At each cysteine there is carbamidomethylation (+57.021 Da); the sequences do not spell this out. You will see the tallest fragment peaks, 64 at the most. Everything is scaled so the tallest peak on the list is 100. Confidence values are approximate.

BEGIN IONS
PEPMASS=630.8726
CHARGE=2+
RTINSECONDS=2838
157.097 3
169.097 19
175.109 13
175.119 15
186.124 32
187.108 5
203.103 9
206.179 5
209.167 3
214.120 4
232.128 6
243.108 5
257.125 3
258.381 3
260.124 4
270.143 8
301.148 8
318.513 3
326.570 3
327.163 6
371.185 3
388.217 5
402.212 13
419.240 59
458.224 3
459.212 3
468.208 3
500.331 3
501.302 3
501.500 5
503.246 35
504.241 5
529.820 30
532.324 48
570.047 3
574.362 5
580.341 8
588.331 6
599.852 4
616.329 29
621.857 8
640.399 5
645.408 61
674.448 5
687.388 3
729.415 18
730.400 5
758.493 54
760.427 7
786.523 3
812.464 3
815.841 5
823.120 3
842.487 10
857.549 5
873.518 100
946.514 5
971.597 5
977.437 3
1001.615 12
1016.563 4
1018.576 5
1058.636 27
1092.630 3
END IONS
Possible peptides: not identified

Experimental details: Sampled organism(s): Rattus rattus. The sample: treatment: p70S6 kinase inhibitor. The digesting enzyme was trypsin. Fragmentation by HCD; spectra measured on LTQ Orbitrap Elite.